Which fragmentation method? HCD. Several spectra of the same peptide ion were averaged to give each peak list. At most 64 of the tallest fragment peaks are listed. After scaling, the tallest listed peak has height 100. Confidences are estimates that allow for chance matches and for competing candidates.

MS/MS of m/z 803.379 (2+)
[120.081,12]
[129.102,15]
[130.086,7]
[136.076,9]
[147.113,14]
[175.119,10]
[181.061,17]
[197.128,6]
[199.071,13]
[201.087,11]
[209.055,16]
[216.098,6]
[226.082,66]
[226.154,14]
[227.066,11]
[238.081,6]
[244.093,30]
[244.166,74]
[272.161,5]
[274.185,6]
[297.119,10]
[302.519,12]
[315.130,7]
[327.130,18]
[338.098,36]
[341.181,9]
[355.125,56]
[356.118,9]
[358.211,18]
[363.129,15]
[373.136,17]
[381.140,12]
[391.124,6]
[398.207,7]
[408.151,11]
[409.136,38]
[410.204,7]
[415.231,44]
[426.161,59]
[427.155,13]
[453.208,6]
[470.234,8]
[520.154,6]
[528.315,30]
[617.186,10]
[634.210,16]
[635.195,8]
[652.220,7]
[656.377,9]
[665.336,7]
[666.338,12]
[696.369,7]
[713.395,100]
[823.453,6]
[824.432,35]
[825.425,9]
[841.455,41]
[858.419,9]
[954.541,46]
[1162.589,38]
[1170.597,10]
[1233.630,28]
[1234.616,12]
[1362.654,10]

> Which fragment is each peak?
y1+ 147.11
y2+ 244.17
y3+ 358.21
y4+ 415.23
y5+ 528.32
y6+ 656.38
y7+ 713.40
y8+ 841.46
y9+ 954.54
y10+ 1162.59
y11+ 1233.63
b2+ 244.09
b3+ 373.14
b5+ 652.22
y1-H2O+ 129.10
y1-NH3+ 130.09
y2-H2O+ 226.15
y3-NH3+ 341.18
y4-NH3+ 398.21
y7-NH3+ 696.37
y8-NH3+ 824.43
b2-H2O+ 226.08
b2-NH3+ 227.07
b3-H2O+ 355.13
b4-H2O+ 426.16
b5-H2O+ 634.21
b5-NH3+ 635.20
a2+ 216.10
EA internal 201.09
NEA-H2O internal 297.12
NEA internal 315.13
EAY(+44.99)-H2O internal 391.12
EAY(+44.99) internal 409.14
Imm-Y 136.08
y8-NH3+ 13C 825.43
y11+ 13C 1234.62

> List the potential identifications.
1) ENEAY(+44.99)LQGQLGNPK (99%)

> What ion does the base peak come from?
m/z 713.395 = y7+; the last 7 residues (GQLGNPK), charge 1+.